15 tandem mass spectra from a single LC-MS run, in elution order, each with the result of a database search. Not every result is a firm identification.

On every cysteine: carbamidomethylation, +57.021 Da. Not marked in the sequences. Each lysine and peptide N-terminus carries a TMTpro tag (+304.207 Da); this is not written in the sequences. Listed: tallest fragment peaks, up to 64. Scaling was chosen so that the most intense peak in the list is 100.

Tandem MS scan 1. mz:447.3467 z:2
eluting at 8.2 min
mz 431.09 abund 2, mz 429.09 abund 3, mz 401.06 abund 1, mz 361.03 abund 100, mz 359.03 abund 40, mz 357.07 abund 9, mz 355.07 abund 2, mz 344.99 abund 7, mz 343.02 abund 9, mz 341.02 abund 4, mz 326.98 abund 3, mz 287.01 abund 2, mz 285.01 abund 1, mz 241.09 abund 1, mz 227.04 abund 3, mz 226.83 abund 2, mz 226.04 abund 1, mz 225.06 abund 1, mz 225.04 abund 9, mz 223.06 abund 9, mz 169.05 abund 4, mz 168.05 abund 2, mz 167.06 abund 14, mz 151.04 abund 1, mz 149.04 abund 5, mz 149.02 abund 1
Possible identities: unidentified

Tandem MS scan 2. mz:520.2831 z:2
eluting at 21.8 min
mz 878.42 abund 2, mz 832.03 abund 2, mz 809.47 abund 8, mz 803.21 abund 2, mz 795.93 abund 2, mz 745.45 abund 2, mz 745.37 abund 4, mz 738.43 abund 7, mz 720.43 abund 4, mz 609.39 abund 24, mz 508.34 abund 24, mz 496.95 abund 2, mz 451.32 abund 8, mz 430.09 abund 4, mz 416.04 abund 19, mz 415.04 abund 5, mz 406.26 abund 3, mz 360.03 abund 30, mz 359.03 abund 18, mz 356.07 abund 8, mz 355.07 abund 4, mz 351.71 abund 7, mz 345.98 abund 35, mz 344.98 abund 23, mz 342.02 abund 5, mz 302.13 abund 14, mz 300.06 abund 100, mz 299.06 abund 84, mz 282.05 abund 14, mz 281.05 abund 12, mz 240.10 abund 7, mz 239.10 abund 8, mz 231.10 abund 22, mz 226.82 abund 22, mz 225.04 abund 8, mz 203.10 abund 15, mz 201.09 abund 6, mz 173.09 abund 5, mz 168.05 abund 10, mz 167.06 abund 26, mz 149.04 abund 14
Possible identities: no peptide assigned

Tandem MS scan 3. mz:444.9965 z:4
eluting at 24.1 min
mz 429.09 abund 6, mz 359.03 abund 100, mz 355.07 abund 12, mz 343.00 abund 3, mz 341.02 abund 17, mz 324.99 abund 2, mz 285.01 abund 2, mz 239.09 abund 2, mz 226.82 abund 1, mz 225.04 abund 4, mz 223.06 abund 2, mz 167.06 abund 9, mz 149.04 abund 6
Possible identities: unknown

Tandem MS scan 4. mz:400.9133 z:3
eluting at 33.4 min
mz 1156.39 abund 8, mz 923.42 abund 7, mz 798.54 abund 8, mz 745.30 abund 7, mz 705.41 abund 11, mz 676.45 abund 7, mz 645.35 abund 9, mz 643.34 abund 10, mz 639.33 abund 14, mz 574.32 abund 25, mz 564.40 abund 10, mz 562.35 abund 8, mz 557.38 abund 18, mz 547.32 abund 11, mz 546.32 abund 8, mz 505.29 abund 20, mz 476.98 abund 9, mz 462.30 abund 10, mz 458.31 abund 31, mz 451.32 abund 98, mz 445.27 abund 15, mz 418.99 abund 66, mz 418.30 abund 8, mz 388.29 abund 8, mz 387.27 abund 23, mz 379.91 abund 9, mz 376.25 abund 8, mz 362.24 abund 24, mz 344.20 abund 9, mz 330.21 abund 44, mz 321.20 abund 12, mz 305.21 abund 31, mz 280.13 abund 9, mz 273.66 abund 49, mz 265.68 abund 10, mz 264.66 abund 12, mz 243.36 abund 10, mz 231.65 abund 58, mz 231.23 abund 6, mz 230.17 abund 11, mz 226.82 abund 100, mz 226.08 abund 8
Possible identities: not identified

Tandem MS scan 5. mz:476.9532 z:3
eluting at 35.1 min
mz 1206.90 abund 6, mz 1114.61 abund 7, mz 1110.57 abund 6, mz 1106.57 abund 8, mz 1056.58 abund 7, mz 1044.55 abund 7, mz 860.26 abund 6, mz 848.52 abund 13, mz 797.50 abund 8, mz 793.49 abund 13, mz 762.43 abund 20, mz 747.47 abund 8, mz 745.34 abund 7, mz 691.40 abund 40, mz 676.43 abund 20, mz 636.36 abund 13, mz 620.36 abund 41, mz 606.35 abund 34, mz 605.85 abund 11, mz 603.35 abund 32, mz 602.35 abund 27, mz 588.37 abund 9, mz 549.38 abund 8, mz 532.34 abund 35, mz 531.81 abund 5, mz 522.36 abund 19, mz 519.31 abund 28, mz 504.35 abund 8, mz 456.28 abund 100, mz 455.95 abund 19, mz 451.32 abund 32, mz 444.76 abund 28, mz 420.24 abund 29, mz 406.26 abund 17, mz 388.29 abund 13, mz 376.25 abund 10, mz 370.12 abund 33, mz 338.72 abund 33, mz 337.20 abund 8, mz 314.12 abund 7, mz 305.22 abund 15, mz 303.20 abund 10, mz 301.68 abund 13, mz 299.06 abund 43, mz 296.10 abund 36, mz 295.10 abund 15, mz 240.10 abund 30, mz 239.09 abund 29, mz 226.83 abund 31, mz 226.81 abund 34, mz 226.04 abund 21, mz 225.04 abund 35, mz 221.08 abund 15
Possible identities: no confident match

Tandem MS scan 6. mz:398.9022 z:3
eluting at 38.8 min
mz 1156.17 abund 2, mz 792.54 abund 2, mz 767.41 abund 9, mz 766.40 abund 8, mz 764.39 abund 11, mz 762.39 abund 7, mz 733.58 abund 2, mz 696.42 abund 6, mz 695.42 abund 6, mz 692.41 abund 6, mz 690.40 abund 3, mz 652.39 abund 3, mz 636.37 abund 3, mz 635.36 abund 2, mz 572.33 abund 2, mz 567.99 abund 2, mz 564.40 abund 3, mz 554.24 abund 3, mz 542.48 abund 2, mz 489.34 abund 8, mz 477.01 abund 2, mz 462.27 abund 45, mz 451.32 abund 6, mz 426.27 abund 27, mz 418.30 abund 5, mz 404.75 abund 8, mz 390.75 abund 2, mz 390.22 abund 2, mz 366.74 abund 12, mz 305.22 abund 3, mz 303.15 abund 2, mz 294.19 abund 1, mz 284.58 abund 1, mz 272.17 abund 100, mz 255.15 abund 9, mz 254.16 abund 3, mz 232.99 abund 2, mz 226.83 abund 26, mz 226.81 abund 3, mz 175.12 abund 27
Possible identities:
1. LAYRDPR [good]
PTMs: only the fixed ones | Molecular formula: C47[13C]7H88N14[15N]2O14 | Matched intensity: 56% | Protein match: Formamidopyrimidine-DNA glycosylase (mutM, Q6ML45) | Residues: 104-110 | Species: Bdellovibrio bacteriovorus | Order not shown by the fragments: none
Labelled peaks: 175.12 is y1, 254.16 is y2-H2O, 255.15 is y2-NH3, 272.17 is y2, 305.22 is cleaved tag, 404.75 is b4²⁺, 418.30 is b1, 462.27 is b5²⁺, 489.34 is b2, 652.39 is b3

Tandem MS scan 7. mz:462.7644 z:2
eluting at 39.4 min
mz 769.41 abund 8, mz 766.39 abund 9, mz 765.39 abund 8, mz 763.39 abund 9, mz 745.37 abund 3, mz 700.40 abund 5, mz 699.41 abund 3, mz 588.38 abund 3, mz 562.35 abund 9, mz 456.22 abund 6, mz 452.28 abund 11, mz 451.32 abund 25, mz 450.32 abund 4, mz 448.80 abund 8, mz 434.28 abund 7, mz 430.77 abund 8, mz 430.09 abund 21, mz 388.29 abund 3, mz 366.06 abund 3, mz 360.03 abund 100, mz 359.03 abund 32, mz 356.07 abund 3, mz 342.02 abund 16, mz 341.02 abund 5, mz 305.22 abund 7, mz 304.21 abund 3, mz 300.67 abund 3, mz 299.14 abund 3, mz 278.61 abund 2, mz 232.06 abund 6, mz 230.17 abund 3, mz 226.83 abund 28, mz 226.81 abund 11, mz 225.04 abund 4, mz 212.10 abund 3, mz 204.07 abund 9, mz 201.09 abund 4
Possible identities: not identified

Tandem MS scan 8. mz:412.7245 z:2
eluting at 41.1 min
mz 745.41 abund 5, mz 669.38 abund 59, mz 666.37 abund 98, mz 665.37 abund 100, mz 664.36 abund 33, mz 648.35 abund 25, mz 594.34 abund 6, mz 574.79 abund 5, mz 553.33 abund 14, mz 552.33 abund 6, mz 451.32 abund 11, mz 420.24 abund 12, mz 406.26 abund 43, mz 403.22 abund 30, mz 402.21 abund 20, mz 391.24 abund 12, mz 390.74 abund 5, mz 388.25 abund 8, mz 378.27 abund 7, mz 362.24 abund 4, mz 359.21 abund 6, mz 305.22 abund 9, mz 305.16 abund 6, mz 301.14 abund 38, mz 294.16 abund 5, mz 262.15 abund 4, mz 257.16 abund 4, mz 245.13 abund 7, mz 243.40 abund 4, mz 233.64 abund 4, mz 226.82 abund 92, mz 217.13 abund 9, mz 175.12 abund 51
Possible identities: unassigned

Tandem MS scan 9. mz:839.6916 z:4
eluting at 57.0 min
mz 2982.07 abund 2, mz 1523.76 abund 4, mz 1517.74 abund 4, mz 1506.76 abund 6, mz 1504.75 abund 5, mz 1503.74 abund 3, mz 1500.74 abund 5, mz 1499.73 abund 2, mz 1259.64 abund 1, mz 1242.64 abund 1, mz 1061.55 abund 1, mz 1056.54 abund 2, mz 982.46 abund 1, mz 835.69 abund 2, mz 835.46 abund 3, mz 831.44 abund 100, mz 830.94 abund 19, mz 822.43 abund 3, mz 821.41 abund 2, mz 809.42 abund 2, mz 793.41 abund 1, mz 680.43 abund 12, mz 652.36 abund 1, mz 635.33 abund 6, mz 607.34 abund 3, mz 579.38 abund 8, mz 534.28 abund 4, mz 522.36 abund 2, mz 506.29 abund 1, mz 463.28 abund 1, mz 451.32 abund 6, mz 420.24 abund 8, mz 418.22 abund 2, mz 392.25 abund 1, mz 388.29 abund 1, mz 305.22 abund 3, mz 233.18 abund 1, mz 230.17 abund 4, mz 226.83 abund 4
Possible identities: none found

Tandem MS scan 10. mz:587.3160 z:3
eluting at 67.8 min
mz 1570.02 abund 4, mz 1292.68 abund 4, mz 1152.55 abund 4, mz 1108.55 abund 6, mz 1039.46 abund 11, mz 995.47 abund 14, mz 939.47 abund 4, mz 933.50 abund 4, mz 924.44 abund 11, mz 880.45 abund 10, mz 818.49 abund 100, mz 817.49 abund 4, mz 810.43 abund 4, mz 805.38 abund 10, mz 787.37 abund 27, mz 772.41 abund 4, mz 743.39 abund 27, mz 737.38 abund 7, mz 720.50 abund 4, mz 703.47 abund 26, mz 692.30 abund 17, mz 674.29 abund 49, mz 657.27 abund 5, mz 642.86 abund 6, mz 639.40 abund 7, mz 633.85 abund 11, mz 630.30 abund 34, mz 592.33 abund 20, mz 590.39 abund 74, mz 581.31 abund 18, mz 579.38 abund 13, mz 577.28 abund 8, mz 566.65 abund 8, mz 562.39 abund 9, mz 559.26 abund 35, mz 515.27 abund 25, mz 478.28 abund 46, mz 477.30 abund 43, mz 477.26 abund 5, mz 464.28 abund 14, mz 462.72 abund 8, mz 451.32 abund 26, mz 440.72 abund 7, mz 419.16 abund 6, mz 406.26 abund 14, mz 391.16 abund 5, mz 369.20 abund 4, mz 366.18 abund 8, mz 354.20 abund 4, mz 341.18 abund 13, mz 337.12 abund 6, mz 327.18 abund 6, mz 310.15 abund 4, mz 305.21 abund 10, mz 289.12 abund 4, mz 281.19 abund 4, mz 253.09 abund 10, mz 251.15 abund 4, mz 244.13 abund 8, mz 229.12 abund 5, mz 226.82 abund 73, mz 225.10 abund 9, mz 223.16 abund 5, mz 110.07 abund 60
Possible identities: unknown

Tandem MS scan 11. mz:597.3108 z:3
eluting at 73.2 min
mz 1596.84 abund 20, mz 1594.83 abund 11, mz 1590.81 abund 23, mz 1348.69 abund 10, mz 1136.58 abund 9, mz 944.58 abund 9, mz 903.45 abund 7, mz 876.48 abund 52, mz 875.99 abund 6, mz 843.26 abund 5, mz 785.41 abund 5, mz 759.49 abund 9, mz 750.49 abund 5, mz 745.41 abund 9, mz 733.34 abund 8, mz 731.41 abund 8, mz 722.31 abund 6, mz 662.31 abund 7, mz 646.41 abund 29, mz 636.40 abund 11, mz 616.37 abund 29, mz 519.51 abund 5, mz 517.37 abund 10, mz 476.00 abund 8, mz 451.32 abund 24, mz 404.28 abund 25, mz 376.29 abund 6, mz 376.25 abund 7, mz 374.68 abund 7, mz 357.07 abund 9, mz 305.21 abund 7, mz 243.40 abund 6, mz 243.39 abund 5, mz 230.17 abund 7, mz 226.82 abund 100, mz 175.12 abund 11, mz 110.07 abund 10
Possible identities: unknown

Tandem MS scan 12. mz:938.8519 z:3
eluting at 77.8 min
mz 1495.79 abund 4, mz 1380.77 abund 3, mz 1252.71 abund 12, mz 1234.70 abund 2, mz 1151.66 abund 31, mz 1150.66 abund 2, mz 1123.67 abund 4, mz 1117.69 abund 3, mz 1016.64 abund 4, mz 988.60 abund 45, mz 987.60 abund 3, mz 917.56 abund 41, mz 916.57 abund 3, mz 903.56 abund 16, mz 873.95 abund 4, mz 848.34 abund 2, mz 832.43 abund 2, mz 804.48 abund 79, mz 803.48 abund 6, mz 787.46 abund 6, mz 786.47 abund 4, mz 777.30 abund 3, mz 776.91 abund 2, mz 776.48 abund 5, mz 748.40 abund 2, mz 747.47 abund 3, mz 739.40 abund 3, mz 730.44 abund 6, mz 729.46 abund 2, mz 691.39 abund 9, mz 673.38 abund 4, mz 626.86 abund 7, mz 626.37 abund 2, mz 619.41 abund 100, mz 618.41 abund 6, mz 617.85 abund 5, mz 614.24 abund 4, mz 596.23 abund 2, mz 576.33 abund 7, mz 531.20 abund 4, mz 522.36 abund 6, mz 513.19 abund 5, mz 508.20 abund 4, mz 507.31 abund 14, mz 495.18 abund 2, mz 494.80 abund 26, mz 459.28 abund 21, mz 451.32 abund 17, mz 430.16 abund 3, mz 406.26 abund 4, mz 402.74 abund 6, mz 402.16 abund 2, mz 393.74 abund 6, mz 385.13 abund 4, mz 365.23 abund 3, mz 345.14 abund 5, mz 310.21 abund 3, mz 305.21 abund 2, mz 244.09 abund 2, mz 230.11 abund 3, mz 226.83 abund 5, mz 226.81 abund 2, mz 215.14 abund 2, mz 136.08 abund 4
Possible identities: unidentified

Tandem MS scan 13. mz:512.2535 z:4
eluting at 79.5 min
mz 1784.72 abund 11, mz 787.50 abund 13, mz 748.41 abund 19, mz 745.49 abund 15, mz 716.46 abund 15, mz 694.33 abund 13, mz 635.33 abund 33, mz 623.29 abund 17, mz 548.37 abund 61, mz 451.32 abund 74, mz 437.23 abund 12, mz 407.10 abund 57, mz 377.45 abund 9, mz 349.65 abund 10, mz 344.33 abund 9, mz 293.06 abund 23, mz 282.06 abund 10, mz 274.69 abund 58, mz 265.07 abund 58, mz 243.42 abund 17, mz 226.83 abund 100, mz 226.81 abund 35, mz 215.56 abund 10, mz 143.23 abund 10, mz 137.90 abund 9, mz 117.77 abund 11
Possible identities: unidentified

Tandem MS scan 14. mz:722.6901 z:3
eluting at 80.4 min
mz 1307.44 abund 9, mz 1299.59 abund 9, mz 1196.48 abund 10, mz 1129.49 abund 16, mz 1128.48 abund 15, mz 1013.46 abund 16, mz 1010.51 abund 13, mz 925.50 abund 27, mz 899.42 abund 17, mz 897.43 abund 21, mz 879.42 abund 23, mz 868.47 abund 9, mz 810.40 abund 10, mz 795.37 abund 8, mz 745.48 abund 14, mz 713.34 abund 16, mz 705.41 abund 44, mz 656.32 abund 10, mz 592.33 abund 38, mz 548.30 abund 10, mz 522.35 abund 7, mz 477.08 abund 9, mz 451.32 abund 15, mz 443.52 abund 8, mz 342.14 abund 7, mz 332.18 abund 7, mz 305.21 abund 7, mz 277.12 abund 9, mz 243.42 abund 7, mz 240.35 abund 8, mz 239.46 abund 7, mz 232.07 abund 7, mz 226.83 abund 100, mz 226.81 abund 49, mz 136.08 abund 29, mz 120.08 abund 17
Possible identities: no peptide assigned

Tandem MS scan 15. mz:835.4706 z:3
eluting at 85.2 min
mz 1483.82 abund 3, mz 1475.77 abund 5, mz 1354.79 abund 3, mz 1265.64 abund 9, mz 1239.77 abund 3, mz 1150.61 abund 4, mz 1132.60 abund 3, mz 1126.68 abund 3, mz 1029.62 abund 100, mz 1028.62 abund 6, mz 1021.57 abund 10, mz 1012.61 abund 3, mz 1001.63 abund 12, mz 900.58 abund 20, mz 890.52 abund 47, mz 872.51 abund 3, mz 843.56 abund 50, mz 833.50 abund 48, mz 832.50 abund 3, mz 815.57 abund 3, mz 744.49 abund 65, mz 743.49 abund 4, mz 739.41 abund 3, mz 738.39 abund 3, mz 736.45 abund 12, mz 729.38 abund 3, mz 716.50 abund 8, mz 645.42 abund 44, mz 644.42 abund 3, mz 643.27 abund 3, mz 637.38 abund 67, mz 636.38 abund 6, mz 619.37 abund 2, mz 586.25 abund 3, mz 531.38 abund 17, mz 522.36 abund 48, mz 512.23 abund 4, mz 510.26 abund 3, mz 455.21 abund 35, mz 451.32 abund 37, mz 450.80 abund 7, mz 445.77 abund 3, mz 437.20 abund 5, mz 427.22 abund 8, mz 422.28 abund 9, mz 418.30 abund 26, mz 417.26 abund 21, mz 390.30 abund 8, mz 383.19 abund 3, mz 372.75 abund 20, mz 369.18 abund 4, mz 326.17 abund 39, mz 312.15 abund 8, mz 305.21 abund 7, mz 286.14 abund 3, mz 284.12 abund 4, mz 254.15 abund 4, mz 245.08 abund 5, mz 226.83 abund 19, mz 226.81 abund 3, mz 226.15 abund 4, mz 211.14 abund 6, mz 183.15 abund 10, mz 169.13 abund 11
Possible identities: none found

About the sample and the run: Derived from Bdellovibrio bacteriovorus HD100. Recorded for this sample: strain: HD100 and K-12 MG1655; material: cell pellet; genotype: wild type; medium: Ca/HEPES buffer. Enzyme: trypsin. The peptides were measured on Orbitrap Fusion Lumos.